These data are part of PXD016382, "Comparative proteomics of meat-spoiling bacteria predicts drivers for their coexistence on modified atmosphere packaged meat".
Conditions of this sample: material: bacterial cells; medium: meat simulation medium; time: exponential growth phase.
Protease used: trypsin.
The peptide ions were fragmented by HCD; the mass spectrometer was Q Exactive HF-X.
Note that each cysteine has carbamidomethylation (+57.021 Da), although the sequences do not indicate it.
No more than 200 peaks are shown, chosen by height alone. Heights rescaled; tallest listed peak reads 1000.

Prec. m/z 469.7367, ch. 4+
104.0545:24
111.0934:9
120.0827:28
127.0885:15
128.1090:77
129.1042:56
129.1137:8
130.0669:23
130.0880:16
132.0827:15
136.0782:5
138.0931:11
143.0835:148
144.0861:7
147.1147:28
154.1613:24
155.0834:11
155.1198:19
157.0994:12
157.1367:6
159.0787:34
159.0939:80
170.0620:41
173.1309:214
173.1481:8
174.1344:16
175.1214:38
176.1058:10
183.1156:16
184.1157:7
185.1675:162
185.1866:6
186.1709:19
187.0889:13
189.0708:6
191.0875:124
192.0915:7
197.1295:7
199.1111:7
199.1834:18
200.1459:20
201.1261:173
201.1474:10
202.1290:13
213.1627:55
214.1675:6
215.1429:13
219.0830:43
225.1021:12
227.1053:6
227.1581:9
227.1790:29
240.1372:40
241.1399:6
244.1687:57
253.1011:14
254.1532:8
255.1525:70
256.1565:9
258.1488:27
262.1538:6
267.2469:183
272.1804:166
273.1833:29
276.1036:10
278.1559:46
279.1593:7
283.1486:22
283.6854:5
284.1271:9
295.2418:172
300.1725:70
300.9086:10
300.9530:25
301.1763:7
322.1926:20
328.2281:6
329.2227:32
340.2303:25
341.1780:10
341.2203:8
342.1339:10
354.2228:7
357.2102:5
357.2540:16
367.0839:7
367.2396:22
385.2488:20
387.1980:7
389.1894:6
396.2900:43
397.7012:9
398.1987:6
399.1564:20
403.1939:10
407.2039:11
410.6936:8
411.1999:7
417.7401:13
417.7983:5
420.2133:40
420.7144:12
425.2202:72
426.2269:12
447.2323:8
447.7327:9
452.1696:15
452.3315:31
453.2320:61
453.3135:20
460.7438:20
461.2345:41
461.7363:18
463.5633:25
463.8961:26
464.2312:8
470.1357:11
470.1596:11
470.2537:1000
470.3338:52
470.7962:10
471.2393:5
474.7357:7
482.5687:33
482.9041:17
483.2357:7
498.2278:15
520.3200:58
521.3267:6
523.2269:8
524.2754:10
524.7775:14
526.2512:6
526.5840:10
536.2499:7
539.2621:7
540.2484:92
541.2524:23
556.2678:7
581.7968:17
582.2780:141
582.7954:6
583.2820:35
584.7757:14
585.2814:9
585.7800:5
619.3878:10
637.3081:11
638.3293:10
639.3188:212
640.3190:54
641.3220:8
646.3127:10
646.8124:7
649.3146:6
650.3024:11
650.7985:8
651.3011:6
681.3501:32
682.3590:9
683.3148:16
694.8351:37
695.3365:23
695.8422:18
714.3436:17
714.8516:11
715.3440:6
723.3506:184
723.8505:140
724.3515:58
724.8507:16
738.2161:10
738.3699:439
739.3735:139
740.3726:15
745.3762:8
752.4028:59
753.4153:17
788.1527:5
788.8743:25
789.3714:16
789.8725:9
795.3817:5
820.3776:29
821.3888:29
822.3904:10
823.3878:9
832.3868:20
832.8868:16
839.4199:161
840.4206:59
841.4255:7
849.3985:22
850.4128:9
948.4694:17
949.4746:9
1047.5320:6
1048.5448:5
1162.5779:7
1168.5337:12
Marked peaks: 104.0545 Imm-M, 120.0827 Imm-F, 129.1042 y1-H2O, 130.0880 y1-NH3, 147.1147 y1, 185.1675 a2, 186.1709 a2 13C, 213.1627 b2, 214.1675 b2 13C, 278.1559 y2, 279.1593 y2 13C, 389.1894 y3-H2O, 407.2039 y3, 410.6936 y6(2+), 463.5633 y11(3+), 463.8961 y11(3+) 13C, 464.2312 y11(3+) 13C2, 474.7357 y7(2+), 482.5687 y12(3+), 482.9041 y12(3+) 13C, 483.2357 y12(3+) 13C2, 524.2754 y8(2+), 526.2512 y13(3+), 526.5840 y13(3+) 13C, 536.2499 y4, 581.7968 y9(2+), 637.3081 y10-H2O(2+), 646.3127 y10(2+), 646.8124 y10(2+) 13C, 683.3148 y5, 694.8351 y11(2+), 695.3365 y11(2+) 13C, 695.8422 y11(2+) 13C2, 714.3436 y12-H2O(2+), 714.8516 y12-H2O(2+) 13C, 723.3506 y12(2+), 723.8505 y12(2+) 13C, 724.3515 y12(2+) 13C2, 724.8507 y12(2+) 13C3, 788.8743 y13(2+), 789.3714 y13(2+) 13C, 789.8725 y13(2+) 13C2, 820.3776 y6, 832.3868 y14(2+), 832.8868 y14(2+) 13C, 948.4694 y7, 949.4746 y7 13C, 1047.5320 y8, 1162.5779 y9
ID: VLSMGPEDVKHFEEMK (very high)
Molecular formula: C82H130N20O26S2; Calculated monoisotopic mass: 1874.8907 Da; Precursor error: +14.4 ppm; Bond coverage: 14 of 15; Measured neutral mass: 1874.918 Da; Order taken from the database: V1-L2